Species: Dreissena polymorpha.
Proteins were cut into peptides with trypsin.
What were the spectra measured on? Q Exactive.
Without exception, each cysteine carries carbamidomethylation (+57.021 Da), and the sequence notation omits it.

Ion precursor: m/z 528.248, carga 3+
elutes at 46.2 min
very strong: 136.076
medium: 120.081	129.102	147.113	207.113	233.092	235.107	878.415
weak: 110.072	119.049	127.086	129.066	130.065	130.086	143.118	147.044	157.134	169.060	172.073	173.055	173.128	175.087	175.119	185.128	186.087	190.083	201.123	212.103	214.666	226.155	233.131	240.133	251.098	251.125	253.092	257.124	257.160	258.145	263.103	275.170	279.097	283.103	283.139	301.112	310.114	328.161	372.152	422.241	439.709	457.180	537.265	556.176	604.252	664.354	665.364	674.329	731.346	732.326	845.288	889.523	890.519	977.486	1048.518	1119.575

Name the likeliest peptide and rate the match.
YDGQAAVFGHDFQK (very strong)

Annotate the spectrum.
{"imm. H": 110.072, "imm. F": 120.081, "y1-H2O": 129.102, "y1-NH3": 130.086, "imm. Y": 136.076, "y1": 147.113, "int(DG)": 173.055, "int(GQ)": 186.087, "int(DF-CO)": 235.107, "int(HD)": 253.092, "int(GQA)": 257.124, "y2-H2O": 257.160, "y2-NH3": 258.145, "int(DF)": 263.103, "y2": 275.170, "b2": 279.097, "int(DGQ)": 301.112, "int(GHD)": 310.114, "int(GQAA)": 328.161, "int(DGQA)": 372.152, "y3": 422.241, "y7²⁺": 439.709, "int(FGHD)": 457.180, "y4": 537.265, "y5": 674.329, "y6": 731.346, "y7": 878.415, "y8": 977.486, "y9": 1048.518}

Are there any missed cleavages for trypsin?
Missed cleavages: none.